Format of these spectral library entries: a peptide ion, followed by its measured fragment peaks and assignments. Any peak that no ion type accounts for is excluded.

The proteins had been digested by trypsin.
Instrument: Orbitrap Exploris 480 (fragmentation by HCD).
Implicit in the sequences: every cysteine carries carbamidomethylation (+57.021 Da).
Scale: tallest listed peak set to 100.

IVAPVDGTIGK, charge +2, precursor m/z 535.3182
• (284.197 : 19) b(3)+
• (312.154 : 7) internal-PVD
• (317.219 : 9) y(3)+
• (369.178 : 5) internal-PVDG
• (393.722 : 87) y(8)++
• (418.265 : 6) y(4)+
• (429.241 : 23) y(9)++
• (470.223 : 5) internal-PVDGT
• (475.288 : 19) y(5)+
• (583.310 : 6) internal-PVDGTI
• (590.315 : 30) y(6)+
• (689.385 : 20) y(7)+
• (768.427 : 5) y(8)-H2O+
• (786.436 : 88) y(8)+
• (839.466 : 7) y(9)-H2O+
• (857.472 : 100) y(9)+
• (956.544 : 14) y(10)+
Confidence in the match: 99%

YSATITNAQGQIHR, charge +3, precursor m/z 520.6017
• (251.102 : 36) b(2)+
• (260.124 : 32) internal-SAT
• (287.135 : 9) internal-TNA
• (304.128 : 24) b(3)-H2O+
• (312.179 : 40) y(2)+
• (329.182 : 39) internal-ITN
• (405.181 : 16) b(4)-H2O+
• (423.188 : 8) b(4)+
• (425.262 : 16) y(3)+
• (462.244 : 13) y(8)++
• (504.259 : 14) y(9)-NH3++
• (512.767 : 54) y(9)++
• (553.318 : 11) y(4)+
• (569.311 : 30) y(10)++
• (593.312 : 8) y(5)-NH3+
• (610.342 : 100) y(5)+
• (610.830 : 8) y(11)-H2O++
• (619.835 : 24) y(11)++
• (646.351 : 10) y(12)-H2O++
• (646.841 : 12) y(12)-NH3++
• (655.353 : 21) y(12)++
• (690.353 : 12) y(13)-NH3++
• (698.869 : 23) y(13)++
• (721.369 : 13) y(6)-NH3+
• (738.400 : 64) y(6)+
• (809.437 : 47) y(7)+
• (906.452 : 10) y(8)-NH3+
• (923.479 : 52) y(8)+
• (1007.502 : 16) y(9)-NH3+
• (1024.527 : 81) y(9)+
• (1137.610 : 12) y(10)+
Confidence in the match: 99%

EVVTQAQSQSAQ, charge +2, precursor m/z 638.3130
• (287.133 : 44) y(3)-H2O+
• (305.146 : 84) y(3)+
• (310.176 : 89) b(3)-H2O+
• (328.186 : 40) b(3)+
• (374.165 : 31) internal-SQSA
• (411.221 : 80) b(4)-H2O+
• (415.193 : 40) y(4)-H2O+
• (502.223 : 78) y(5)-H2O+
• (520.232 : 79) y(5)+
• (539.281 : 63) b(5)-H2O+
• (557.295 : 54) b(5)+
• (610.320 : 71) b(6)-H2O+
• (628.327 : 100) b(6)+
• (629.301 : 86) parent-H2O++
• (630.288 : 74) y(6)-H2O+
• (719.330 : 42) y(7)+
• (756.383 : 48) b(7)+
• (825.400 : 49) b(8)-H2O+
• (843.419 : 52) b(8)+
Confidence in the match: 99%